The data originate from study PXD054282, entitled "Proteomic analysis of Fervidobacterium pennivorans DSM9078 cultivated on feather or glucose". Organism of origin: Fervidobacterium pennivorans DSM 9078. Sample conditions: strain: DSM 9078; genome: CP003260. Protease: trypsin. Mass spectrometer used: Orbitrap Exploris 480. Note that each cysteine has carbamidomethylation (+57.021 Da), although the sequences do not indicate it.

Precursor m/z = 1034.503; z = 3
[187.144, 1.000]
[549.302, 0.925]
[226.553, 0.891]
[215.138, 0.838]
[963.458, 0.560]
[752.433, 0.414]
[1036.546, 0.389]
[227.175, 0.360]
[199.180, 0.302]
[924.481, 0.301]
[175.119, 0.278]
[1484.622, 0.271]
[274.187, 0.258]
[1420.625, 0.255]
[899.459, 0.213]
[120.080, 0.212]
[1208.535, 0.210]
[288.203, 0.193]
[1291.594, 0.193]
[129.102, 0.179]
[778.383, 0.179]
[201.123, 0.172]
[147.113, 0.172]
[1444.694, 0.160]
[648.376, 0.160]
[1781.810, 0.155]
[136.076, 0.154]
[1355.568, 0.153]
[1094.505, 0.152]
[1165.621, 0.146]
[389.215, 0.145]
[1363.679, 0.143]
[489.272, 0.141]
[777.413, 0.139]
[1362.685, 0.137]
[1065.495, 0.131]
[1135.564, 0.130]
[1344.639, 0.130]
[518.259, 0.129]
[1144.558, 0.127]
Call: TIVTTDM[+15.9949]VRPMCEESGIQLFEVPTGFK
Estimated probability: 0.50
Could also be: TIVTTDMVRPM[+15.9949]CEESGIQLFEVPTGFK, 0.40
The fragments leave the site open.
Protein match: Phosphomannomutase (Ferpe_0261, H9UA64); Taxon: Fervidobacterium pennivorans; Neutral mass: 3100.487 Da
Fragment assignments for the leading candidate:
immonium F: 120.080
y1-18: 129.102
y1: 147.113
a2: 187.144
b2: 215.138
internal QLF: 389.215
internal LFEV: 489.272
internal QLFE: 518.259
y5: 549.302
y6: 648.376
y7: 777.413
y8: 924.481
y10: 1165.621